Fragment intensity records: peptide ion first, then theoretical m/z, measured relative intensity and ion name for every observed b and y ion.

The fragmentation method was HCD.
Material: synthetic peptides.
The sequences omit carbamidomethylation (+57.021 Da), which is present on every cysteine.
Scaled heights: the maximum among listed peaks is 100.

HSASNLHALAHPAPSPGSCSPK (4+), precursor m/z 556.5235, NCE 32
147.113	11	y(1)
225.098	12	b(2)
244.166	10	y(2)
366.671	42	y(7)++
374.180	12	b(7)++
380.528	30	b(11)+++
409.699	16	b(8)++
410.187	7	y(8)++
412.879	9	b(12)+++
436.558	26	b(13)+++
458.713	38	y(9)++
466.241	16	b(9)++
494.232	4	y(10)++
497.210	5	b(5)
497.920	2	b(15)+++
501.759	40	b(10)++
542.758	5	y(11)++
570.289	100	b(11)++
578.260	4	y(5)
610.294	15	b(6)
611.288	4	y(12)++
618.815	6	b(12)++
635.282	10	y(6)
654.334	31	b(13)++
732.334	69	y(7)
738.867	7	y(15)++
807.396	6	y(16)++
818.390	4	b(8)
819.367	20	y(8)
916.419	89	y(9)
931.474	5	b(9)
987.456	5	y(10)
1002.512	32	b(10)
1084.509	9	y(11)

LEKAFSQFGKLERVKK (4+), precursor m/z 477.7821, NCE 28
147.113	18	y(1)
243.134	30	b(2)
265.692	2	y(4)++
275.208	2	y(2)
368.901	7	y(9)+++
386.756	4	y(6)++
402.716	5	b(7)++
440.598	5	y(11)+++
442.266	5	b(4)
450.803	5	y(7)++
476.250	4	b(8)++
479.314	48	y(8)++
489.621	11	y(12)+++
513.300	23	y(13)+++
530.377	2	y(4)
552.848	70	y(9)++
555.998	100	y(14)+++
568.809	2	b(10)++
588.005	16	b(15)+++
589.334	5	b(5)
599.012	79	y(15)+++
616.877	11	y(10)++
659.420	7	y(5)
660.393	25	y(11)++
676.366	5	b(6)
733.928	14	y(12)++
769.446	30	y(13)++
772.504	9	y(6)
804.425	5	b(7)

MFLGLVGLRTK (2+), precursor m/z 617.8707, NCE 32
147.113	4	y(1)
248.160	4	y(2)
279.116	100	b(2)
337.221	2	y(6)++
392.200	14	b(3)
393.763	3	y(7)++
404.262	9	y(3)
422.274	10	y(8)++
449.222	22	b(4)
478.816	44	y(9)++
517.346	7	y(4)
552.350	19	y(10)++
562.306	10	b(5)
574.367	82	y(5)
661.374	2	b(6)
673.436	74	y(6)
786.520	19	y(7)
843.541	96	y(8)
956.625	57	y(9)
987.581	2	b(9)
1103.693	8	y(10)

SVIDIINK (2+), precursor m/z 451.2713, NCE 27
147.113	2	y(1)
187.108	42	b(2)
261.156	18	y(2)
300.192	2	b(3)
358.221	7	y(6)++
374.240	11	y(3)
415.219	3	b(4)
487.324	17	y(4)
528.303	1	b(5)
602.351	40	y(5)
715.435	100	y(6)
814.503	1	y(7)

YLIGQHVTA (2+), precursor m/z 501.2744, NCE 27
191.103	10	y(2)
277.155	79	b(2)
356.692	2	b(6)++
363.201	14	y(7)++
390.239	3	b(3)
406.227	2	b(7)++
419.743	3	y(8)++
427.230	12	y(4)
456.751	3	b(8)++
555.289	3	y(5)
612.310	46	y(6)
712.378	5	b(6)
725.394	100	y(7)
811.446	6	b(7)
838.478	13	y(8)

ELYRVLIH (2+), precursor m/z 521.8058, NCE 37
156.077	100	y(1)
269.161	9	y(2)
382.245	2	y(3)
562.298	4	b(4)
661.367	5	b(5)
774.451	12	b(6)
800.478	3	y(6)
887.535	6	b(7)